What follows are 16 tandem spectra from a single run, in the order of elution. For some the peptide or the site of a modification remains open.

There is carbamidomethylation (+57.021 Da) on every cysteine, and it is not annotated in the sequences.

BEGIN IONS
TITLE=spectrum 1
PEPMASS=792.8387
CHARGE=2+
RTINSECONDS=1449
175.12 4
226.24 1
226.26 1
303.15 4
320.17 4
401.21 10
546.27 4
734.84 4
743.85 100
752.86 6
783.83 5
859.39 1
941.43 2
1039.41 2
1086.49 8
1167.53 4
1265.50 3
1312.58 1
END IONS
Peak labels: [(175.12, "y1"), (401.21, "y3"), (1039.41, "y9"), (1265.50, "y11"), (320.17, "b2"), (546.27, "b4"), (859.39, "b7"), (941.43, "y9-H3PO4"), (1167.53, "y11-H3PO4"), (303.15, "b2-NH3"), (1086.49, "b10-H3PO4"), (1312.58, "b12-H3PO4"), (743.85, "prec-H3PO4++"), (783.83, "prec-H2O++")]
Candidates:
- YRPEPSETGS[Phospho]PER [0.80]
- YRPEPSET[Phospho]GSPER [0.10]

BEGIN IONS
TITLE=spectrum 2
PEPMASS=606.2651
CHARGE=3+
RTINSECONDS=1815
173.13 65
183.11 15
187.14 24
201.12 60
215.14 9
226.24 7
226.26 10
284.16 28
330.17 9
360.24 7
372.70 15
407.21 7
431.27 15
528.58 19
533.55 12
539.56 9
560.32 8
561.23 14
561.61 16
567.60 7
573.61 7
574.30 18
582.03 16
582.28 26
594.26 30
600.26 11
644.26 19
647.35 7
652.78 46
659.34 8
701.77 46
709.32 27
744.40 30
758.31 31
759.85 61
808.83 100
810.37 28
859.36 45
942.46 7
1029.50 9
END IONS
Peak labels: [(360.24, "y3"), (431.27, "y4"), (560.32, "y5"), (647.35, "y6"), (744.40, "y7"), (372.70, "y7++"), (644.26, "y11++"), (701.77, "y12++"), (758.31, "y13++"), (808.83, "y14++"), (539.56, "y14+++"), (859.36, "y15++"), (201.12, "b2"), (407.21, "y8-H3PO4++"), (942.46, "y9-H3PO4"), (1029.50, "y10-H3PO4"), (652.78, "y12-H3PO4++"), (709.32, "y13-H3PO4++"), (759.85, "y14-H3PO4++"), (810.37, "y15-H3PO4++"), (183.11, "b2-H2O"), (284.16, "b3-H2O"), (173.13, "a2"), (600.26, "prec-H2O+++"), (187.14, "int(TL-CO)"), (215.14, "int(TL)"), (330.17, "int(TLD)")]
Candidates:
- VTTLDCSES[Phospho]PSEAGRK [0.95]
Formula: C69H118N21O32PS; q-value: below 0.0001

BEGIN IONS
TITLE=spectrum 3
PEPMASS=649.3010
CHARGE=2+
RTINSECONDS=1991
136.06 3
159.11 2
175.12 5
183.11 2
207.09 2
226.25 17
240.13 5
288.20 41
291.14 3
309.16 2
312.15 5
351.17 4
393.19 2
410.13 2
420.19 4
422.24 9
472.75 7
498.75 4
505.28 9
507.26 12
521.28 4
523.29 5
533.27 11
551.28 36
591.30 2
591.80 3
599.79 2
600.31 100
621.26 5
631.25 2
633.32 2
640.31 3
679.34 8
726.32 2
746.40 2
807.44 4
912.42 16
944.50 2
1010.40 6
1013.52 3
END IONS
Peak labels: [(175.12, "y1"), (288.20, "y2"), (679.34, "y5"), (807.44, "y6"), (944.50, "y7"), (472.75, "y7++"), (1010.40, "b8"), (1013.52, "y8-H3PO4"), (507.26, "y8-H3PO4++"), (393.19, "b4-H3PO4"), (521.28, "b5-H3PO4"), (912.42, "b8-H3PO4"), (159.11, "a2"), (600.31, "prec-H3PO4++")]
Candidates:
- SVS[Phospho]HKFEDLR [0.95]
Formula: C53H85N16O20P; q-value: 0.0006

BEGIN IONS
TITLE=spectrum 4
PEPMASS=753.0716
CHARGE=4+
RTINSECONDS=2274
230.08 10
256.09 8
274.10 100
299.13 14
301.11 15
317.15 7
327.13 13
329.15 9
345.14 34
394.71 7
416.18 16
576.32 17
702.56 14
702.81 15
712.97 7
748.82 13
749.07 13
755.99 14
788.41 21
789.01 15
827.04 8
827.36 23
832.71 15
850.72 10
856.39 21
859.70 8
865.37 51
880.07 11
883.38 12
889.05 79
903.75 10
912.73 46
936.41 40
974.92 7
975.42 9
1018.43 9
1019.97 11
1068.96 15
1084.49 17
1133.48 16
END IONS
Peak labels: [(576.32, "y4"), (788.41, "y6"), (394.71, "y6++"), (974.92, "y16++"), (1018.43, "y17++"), (1068.96, "y18++"), (712.97, "y18+++"), (1133.48, "y19++"), (755.99, "y19+++"), (789.01, "y20+++"), (827.36, "y21+++"), (865.37, "y22+++"), (889.05, "y23+++"), (912.73, "y24+++"), (936.41, "y25+++"), (702.56, "y25++++"), (274.10, "b3"), (345.14, "b4"), (416.18, "b5"), (1019.97, "y18-H3PO4++"), (1084.49, "y19-H3PO4++"), (256.09, "b3-H2O"), (327.13, "b4-H2O"), (975.42, "b19-H2O++"), (317.15, "a4"), (748.82, "prec-NH3++++"), (230.08, "int(ND)"), (301.11, "int(AND)"), (329.15, "int(NDV)"), (702.81, "y25++++ iso1"), (749.07, "prec-NH3++++ iso1")]
Candidates:
- SDAAANDVETSGEHNRPDTSS[Phospho]PDWSKR [0.60]
- SDAAANDVETSGEHNRPDT[Phospho]SSPDWSKR [0.10]
- SDAAANDVETSGEHNRPDTS[Phospho]SPDWSKR [0.10]
- SDAAANDVETS[Phospho]GEHNRPDTSSPDWSKR [0.05]

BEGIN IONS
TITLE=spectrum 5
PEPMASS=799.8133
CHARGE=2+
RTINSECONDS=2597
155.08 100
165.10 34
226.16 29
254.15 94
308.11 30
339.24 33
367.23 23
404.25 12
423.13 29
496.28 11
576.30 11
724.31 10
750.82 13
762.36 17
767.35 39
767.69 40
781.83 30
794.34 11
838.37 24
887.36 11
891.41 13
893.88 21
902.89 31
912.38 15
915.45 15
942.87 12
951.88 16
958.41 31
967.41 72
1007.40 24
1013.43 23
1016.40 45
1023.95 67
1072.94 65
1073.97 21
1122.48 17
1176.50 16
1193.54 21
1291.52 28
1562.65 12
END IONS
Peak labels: [(912.38, "y7"), (1013.43, "y8"), (1176.50, "y9"), (1291.52, "y10"), (308.11, "b2"), (423.13, "b3"), (915.45, "y8-H3PO4"), (1193.54, "y10-H3PO4"), (750.82, "prec-H3PO4++")]
Candidates:
- FCDYTNDQT[Phospho]NLK [0.90]
Formula: C64H96N17O27PS; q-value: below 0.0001

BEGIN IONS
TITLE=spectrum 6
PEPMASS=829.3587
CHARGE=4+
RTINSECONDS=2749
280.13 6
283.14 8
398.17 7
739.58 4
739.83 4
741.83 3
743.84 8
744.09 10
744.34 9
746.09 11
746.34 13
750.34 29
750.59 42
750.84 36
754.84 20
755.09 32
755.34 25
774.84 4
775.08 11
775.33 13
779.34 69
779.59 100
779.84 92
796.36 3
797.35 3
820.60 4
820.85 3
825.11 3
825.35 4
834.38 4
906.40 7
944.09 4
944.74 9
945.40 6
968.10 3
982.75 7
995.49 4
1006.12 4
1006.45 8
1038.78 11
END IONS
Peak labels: [(995.49, "y16++"), (796.36, "y19+++"), (834.38, "y20+++"), (906.40, "y22+++"), (944.74, "y23+++"), (982.75, "y24+++"), (1006.45, "y25+++"), (1038.78, "y26+++"), (779.34, "y26++++"), (744.34, "y6-NH3"), (280.13, "b3-H2O"), (825.11, "prec-NH3++++"), (779.59, "y26++++ iso1"), (779.84, "y26++++ iso2"), (825.35, "prec-NH3++++ iso1")]
Candidates:
- EAPANDTDNTS[Phospho]ETEDQKELEKQNEEIEK [0.40]
- EAPANDT[Phospho]DNTSETEDQKELEKQNEEIEK [0.25]
- EAPANDTDNT[Phospho]SETEDQKELEKQNEEIEK [0.20]

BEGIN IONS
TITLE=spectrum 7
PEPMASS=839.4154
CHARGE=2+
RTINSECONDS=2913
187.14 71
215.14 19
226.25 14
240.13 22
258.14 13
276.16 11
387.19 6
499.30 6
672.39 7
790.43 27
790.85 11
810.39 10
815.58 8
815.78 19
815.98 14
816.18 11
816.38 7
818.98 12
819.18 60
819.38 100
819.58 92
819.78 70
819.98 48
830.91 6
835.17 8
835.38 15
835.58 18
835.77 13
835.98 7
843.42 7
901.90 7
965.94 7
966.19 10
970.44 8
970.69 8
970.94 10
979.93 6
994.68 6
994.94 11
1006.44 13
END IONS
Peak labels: [(499.30, "y4"), (1006.44, "y8"), (672.39, "b6"), (790.43, "prec-H3PO4++"), (830.91, "prec-NH3++")]
Candidates:
- KIDTLTPQDS[Phospho]PQRV [0.60]

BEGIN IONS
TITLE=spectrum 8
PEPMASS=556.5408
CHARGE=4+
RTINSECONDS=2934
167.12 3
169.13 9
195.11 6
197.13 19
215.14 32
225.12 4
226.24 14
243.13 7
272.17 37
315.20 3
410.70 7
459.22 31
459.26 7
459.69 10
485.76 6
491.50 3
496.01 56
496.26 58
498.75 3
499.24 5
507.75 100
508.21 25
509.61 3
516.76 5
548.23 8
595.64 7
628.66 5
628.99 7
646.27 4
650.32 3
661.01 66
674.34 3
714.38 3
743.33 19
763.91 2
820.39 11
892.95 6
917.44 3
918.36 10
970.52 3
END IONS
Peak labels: [(315.20, "y3"), (674.34, "y6"), (970.52, "y9"), (485.76, "y9++"), (650.32, "y12++"), (714.38, "y13++"), (763.91, "y14++"), (509.61, "y14+++"), (892.95, "y16++"), (595.64, "y16+++"), (628.66, "y17+++"), (661.01, "y18+++"), (496.01, "y18++++"), (243.13, "b2"), (225.12, "b2-H2O"), (215.14, "a2"), (496.26, "y18++++ iso1"), (628.99, "y17+++ iso1")]
Candidates:
- EIPVEEVKAEEPAKTEEPAK [0.90]
Formula: C97H159N23O36; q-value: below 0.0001

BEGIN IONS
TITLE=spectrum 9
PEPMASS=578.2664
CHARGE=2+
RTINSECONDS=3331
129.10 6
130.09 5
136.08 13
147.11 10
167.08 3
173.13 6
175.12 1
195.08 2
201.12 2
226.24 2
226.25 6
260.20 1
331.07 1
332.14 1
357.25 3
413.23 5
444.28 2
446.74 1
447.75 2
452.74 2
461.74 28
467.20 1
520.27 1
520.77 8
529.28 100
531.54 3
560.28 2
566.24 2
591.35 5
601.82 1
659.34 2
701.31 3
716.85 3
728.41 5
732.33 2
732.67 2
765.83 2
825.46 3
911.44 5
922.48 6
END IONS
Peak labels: [(147.11, "y1"), (260.20, "y2"), (357.25, "y3"), (444.28, "y4"), (591.35, "y5"), (728.41, "y6"), (825.46, "y7"), (413.23, "y7++"), (331.07, "b2"), (129.10, "y1-H2O"), (130.09, "y1-NH3"), (447.75, "y8-H3PO4++"), (467.20, "b4-H3PO4"), (701.31, "b6-H3PO4"), (911.44, "b8-H3PO4"), (529.28, "prec-H3PO4++"), (136.08, "immonium Y")]
Candidates:
- YS[Phospho]PHFSPLK [0.99]
Formula: C52H75N12O16P

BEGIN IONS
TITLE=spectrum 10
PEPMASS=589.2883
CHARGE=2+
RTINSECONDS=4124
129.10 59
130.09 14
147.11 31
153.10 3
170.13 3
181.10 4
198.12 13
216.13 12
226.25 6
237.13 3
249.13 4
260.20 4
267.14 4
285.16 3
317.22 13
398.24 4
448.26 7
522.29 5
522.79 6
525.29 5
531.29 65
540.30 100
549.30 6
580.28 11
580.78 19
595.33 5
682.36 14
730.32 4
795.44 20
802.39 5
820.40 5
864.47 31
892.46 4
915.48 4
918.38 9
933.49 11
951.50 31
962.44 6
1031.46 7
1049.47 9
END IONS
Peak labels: [(147.11, "y1"), (260.20, "y2"), (317.22, "y3"), (448.26, "y4"), (595.33, "y5"), (682.36, "y6"), (795.44, "y7"), (962.44, "y8"), (1049.47, "y9"), (216.13, "b2"), (730.32, "b6"), (918.38, "b8"), (1031.46, "b9"), (129.10, "y1-H2O"), (130.09, "y1-NH3"), (864.47, "y8-H3PO4"), (951.50, "y9-H3PO4"), (198.12, "b2-H2O"), (285.16, "b3-H3PO4"), (398.24, "b4-H3PO4"), (820.40, "b8-H3PO4"), (933.49, "b9-H3PO4"), (540.30, "prec-H3PO4++"), (580.28, "prec-H2O++"), (580.78, "prec-NH3++")]
Candidates:
- KSS[Phospho]LSFMGIK [0.99]
Formula: C49H85N12O17PS; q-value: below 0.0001

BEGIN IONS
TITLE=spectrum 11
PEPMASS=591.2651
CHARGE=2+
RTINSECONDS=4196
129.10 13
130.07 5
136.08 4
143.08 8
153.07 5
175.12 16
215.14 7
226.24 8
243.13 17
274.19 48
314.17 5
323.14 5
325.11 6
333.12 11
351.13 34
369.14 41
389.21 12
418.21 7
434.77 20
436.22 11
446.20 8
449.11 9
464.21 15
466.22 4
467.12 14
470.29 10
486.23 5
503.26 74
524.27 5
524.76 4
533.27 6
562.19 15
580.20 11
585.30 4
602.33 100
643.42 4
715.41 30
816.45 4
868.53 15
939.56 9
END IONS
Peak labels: [(175.12, "y1"), (274.19, "y2"), (389.21, "y3"), (503.26, "y4"), (602.33, "y5"), (715.41, "y6"), (816.45, "y7"), (467.12, "b4"), (580.20, "b5"), (486.23, "y4-NH3"), (585.30, "y5-NH3"), (369.14, "b4-H3PO4"), (449.11, "b4-H2O"), (562.19, "b5-H2O"), (215.14, "int(TL)")]
Candidates:
- [Gln->pyro-Glu]-QSS[Phospho]TLVNDVR [0.70]
- [Gln->pyro-Glu]-QS[Phospho]STLVNDVR [0.25]
Likely co-fragmented peptide: LEAPQLAQIAK (2+, m/z 591.35): b2 243.13, b3 314.17, y6 643.42, y8 868.53, y9 939.56

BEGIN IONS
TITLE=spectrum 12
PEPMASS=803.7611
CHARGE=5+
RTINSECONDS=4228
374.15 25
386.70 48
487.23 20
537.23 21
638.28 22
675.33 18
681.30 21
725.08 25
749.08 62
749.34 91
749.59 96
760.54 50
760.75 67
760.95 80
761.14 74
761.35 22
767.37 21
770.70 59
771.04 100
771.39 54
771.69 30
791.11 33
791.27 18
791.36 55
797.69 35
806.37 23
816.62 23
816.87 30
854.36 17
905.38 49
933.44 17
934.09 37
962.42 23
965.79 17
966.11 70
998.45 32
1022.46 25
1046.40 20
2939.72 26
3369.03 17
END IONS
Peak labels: [(675.33, "y5"), (386.70, "y6++"), (966.11, "y25+++"), (760.54, "y33^5"), (854.36, "b7"), (1022.46, "b9"), (998.45, "b27+++"), (760.75, "y33^5 iso1"), (760.95, "y33^5 iso2"), (761.14, "y33^5 iso3")]
Candidates:
- SEPYFETPAPPPSFGHVSHVGHQS[Phospho]PNESYPPEHHR [0.20]
- SEPYFETPAPPPSFGHVSHVGHQSPNESY[Phospho]PPEHHR [0.10]
- SEPYFETPAPPPSFGHVSHVGHQSPNES[Phospho]YPPEHHR [0.10]
- SEPYFETPAPPPS[Phospho]FGHVSHVGHQSPNESYPPEHHR [0.10]

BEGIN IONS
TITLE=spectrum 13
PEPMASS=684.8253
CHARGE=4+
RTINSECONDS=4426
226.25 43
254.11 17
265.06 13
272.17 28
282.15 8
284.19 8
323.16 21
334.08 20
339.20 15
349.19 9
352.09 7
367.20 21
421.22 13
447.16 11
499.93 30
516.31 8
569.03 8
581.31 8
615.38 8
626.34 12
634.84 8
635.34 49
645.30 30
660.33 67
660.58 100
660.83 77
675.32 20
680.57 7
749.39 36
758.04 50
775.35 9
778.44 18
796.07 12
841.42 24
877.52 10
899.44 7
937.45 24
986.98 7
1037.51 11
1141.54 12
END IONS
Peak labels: [(272.17, "y2"), (645.30, "y5"), (323.16, "y5++"), (841.42, "y7"), (421.22, "y7++"), (749.39, "y13++"), (499.93, "y13+++"), (937.45, "y17++"), (986.98, "y18++"), (1037.51, "y19++"), (758.04, "y21+++"), (265.06, "b2"), (352.09, "b3"), (581.31, "y5-CH4SO"), (254.11, "b3-H3PO4"), (334.08, "b3-H2O"), (367.20, "b4-H3PO4"), (447.16, "b4-H2O"), (1141.54, "b12-H3PO4"), (899.44, "b18-H3PO4++"), (660.33, "prec-H3PO4++++"), (680.57, "prec-NH3++++"), (660.58, "prec-H3PO4++++ iso1"), (660.83, "prec-H3PO4++++ iso2")]
Candidates:
- S[Phospho]PSLPTTVSSSDPHLTHAPVPM[Oxidation]EPR [0.85]
Formula: C114H183N32O42PS; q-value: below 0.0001

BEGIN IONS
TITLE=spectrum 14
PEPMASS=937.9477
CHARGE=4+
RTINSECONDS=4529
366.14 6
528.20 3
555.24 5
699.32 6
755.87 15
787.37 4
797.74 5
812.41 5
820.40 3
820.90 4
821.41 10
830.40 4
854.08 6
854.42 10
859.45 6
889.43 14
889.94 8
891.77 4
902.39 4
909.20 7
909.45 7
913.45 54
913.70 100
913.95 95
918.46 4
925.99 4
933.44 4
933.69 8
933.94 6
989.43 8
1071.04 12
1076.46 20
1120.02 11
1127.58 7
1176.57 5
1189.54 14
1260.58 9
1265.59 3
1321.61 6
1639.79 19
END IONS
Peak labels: [(787.37, "y7"), (902.39, "y8"), (989.43, "y9"), (1076.46, "y10"), (1189.54, "y11"), (1260.58, "y12"), (699.32, "y13++"), (755.87, "y14++"), (1120.02, "b20++"), (1176.57, "b21++"), (830.40, "b22+++"), (854.08, "b23+++"), (891.77, "b24+++"), (1071.04, "b20-H3PO4++"), (1127.58, "b21-H3PO4++"), (913.45, "prec-H3PO4++++"), (933.44, "prec-H2O++++"), (933.69, "prec-NH3++++"), (854.42, "b23+++ iso1"), (913.70, "prec-H3PO4++++ iso1"), (913.95, "prec-H3PO4++++ iso2"), (933.94, "prec-NH3++++ iso1")]
Candidates:
- S[Phospho]IADMIQRPHSAGNRPIAQDIHAISSDTSSEHAR [0.40]
- SIADMIQRPHS[Phospho]AGNRPIAQDIHAISSDTSSEHAR [0.20]

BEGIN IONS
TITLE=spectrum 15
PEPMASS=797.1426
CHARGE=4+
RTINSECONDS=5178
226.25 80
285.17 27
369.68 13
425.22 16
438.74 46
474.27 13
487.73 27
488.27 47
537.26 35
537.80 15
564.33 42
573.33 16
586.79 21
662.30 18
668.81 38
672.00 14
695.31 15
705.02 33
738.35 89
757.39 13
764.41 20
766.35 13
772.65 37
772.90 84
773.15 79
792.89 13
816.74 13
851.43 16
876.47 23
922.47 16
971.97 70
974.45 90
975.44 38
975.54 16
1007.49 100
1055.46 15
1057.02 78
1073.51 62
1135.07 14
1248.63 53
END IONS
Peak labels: [(425.22, "y3"), (738.35, "y6"), (369.68, "y6++"), (851.43, "y7"), (922.47, "y8"), (1248.63, "y12"), (971.97, "y18++"), (1007.49, "y19++"), (672.00, "y19+++"), (1057.02, "y20++"), (705.02, "y20+++"), (1135.07, "y22++"), (285.17, "b2"), (662.30, "b5"), (974.45, "b9"), (487.73, "b9++"), (1073.51, "b10"), (537.26, "b10++"), (586.79, "b11++"), (816.74, "b24+++"), (564.33, "b5-H3PO4"), (876.47, "b9-H3PO4"), (438.74, "b9-H3PO4++"), (975.54, "b10-H3PO4"), (488.27, "b10-H3PO4++"), (537.80, "b11-H3PO4++"), (573.33, "b12-H3PO4++"), (772.65, "prec-H3PO4++++"), (792.89, "prec-NH3++++"), (772.90, "prec-H3PO4++++ iso1"), (773.15, "prec-H3PO4++++ iso2")]
Candidates:
- RQPS[Phospho]LPSAGVVAGENEHKPASAALPTDFMK [0.90]
Formula: C135H218N39O46PS; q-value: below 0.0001

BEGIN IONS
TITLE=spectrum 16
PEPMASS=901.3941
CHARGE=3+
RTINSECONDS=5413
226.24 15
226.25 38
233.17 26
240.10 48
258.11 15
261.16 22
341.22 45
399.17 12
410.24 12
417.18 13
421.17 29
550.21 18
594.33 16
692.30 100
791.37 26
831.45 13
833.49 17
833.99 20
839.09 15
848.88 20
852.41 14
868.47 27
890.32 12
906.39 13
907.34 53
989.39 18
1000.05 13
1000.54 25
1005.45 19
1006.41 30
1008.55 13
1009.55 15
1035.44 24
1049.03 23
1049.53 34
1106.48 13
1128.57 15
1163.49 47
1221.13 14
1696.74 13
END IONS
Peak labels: [(341.22, "y3"), (692.30, "y6"), (791.37, "y7"), (1035.44, "y9"), (1106.48, "y10"), (1163.49, "y11"), (1696.74, "y16"), (848.88, "y16++"), (258.11, "b2"), (421.17, "b3"), (550.21, "b4"), (907.34, "b7"), (1006.41, "b8"), (410.24, "y4-H3PO4"), (594.33, "y6-H3PO4"), (240.10, "b2-H2O"), (890.32, "b7-NH3"), (989.39, "b8-NH3")]
Candidates:
- [Acetyl]-SQYENNEVPYSSVGADEVPSS[Phospho]PPK [0.95]
Formula: C113H169N28O47P

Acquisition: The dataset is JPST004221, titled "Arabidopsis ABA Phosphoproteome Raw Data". The biological source of the sample is Arabidopsis thaliana. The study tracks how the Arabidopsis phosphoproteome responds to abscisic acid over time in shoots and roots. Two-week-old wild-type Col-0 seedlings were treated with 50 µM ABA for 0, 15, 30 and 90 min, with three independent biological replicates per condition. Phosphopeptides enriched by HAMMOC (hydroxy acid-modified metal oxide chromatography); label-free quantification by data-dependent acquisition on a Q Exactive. Sample conditions: strain: Col-0; genotype: wild type; material: shoot; treatment: abscisic acid (ABA); dose: 50 µM; time: 90 min; extract: phosphopeptide enrichment (HAMMOC). Digestion enzyme: trypsin. Mass spectrometer: Q Exactive. Fragmentation method: HCD.